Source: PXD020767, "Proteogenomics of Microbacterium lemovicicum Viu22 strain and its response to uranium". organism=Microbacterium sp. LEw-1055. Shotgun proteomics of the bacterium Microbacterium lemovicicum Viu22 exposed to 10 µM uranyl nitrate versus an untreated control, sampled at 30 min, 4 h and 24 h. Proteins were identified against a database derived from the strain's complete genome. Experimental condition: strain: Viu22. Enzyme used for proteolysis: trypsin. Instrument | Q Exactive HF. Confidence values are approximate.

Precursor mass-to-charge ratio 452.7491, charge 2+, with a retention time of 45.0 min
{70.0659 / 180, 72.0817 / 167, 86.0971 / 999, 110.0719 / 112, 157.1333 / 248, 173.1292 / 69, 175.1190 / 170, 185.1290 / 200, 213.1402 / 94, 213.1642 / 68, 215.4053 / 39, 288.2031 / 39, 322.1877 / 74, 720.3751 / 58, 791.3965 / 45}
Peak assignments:
ion	m/z
immonium L/I	86.0971
a2	157.1333
b2	185.1290
immonium P	70.0659
y1	175.1190
y2	322.1877
y6	720.3751
y7	791.3965
Match: LAATPEFR, secure, 98%
PTMs: none | Calculated mass: 903.4814 Da | Mass error: +2.5 ppm | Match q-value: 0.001 | Measured neutral mass: 903.484 Da | Order not shown by the fragments: A3-E6